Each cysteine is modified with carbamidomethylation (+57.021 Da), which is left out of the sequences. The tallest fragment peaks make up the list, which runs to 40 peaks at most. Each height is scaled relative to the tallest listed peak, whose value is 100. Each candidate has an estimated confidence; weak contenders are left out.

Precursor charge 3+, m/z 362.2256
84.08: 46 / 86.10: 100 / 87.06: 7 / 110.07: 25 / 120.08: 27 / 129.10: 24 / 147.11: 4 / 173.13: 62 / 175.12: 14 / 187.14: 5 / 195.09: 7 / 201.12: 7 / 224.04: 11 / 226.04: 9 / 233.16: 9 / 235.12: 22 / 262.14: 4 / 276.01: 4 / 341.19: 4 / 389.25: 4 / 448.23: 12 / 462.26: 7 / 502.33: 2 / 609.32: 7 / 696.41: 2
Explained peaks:
84.08 → K-17 immonium
86.10 → L/I immonium
110.07 → H immonium
120.08 → F immonium
175.12 → y1
195.09 → internal GH
389.25 → b3
502.33 → y4
696.41 → b6
Possible peptides:
#1 KFLGHLTLR, tentative
#2 KFLGHLTIR, tentative
Neutral mass: 1083.655 Da

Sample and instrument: Species sampled: Pseudomonas putida KT2440. Experimental condition: strain: PaW85 (KT2440 isogenic); material: whole cells; genotype: truA deletion; medium: M9 glucose + casamino acids; time: mid-log phase. The protease here was trypsin. Acquisition instrument: LTQ Orbitrap XL.